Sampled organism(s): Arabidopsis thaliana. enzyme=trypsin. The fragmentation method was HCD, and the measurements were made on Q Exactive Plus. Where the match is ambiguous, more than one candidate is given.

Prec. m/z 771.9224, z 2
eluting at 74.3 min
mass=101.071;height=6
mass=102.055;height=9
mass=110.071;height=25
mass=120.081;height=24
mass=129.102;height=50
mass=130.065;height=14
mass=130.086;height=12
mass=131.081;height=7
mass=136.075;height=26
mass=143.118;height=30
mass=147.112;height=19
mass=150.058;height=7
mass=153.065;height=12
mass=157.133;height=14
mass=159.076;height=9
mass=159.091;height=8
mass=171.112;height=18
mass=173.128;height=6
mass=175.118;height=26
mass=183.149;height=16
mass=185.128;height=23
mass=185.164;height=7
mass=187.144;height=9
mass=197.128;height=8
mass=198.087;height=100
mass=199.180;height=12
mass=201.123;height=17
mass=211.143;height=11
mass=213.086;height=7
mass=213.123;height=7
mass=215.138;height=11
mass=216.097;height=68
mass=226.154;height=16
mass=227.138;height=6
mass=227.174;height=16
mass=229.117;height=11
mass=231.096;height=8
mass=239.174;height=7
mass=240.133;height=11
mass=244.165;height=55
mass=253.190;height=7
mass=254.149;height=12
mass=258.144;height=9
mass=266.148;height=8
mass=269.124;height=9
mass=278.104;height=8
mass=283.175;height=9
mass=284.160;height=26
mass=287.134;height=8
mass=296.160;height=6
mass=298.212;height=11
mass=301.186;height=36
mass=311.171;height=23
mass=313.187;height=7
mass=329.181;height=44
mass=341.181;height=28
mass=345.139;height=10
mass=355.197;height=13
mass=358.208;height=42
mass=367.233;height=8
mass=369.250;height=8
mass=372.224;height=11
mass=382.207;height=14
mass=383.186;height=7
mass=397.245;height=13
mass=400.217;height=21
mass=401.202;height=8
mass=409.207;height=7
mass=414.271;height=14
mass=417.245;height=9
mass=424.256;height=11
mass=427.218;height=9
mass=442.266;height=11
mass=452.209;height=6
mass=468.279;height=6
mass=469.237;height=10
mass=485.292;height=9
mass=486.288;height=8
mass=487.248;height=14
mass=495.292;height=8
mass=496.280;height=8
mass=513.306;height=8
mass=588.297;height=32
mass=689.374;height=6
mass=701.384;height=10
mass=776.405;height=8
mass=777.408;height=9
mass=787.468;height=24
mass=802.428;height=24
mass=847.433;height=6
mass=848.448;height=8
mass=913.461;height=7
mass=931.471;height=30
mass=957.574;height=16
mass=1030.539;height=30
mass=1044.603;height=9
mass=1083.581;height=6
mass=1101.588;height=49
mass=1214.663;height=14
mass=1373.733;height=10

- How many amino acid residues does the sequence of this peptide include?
  A total of 15 residues.

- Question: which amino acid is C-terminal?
  It is lysine (K).

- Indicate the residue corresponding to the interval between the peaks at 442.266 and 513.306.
  gap=71.040; residue=alanine (A); residue mass=71.037

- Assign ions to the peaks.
    147.112 y1 +K
  244.165 y2 +P
  358.208 y3 +N
  487.248 y4 +E
  588.297 y5 +T
  701.384 y6 +L
  802.428 y7 +T
  931.471 y8 +E
  1030.539 y9 +V
  1214.663 y11 +LA
  216.097 b3 +GSA
  329.181 b4 +L
  442.266 b5 +L
  513.306 b6 +A
  129.102 y1-H2O
  130.086 y1-NH3
  226.154 y2-H2O
  227.138 y2-NH3
  341.181 y3-NH3
  469.237 y4-H2O
  913.461 y8-H2O
  198.087 b3-H2O
  311.171 b4-H2O
  424.256 b5-H2O
  495.292 b6-H2O
  301.186 a4
  414.271 a5
  131.081 internal SA-CO
  143.118 internal AV-CO
  157.133 internal AL-CO
  159.076 internal SA
  171.112 internal AV
  185.128 internal AL
  187.144 internal TL-CO
  197.128 internal TL-H2O
  199.180 internal LL-CO
  201.123 internal VE-CO
  213.086 internal ET-H2O
  215.138 internal TL
  227.174 internal LL
  229.117 internal VE
  231.096 internal ET
  298.212 internal ALL
  345.139 internal TEN
  369.250 internal ALLA
  401.202 internal AVET
  102.055 E immonium

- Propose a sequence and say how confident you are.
  GSALLAVETLTENPK (secure)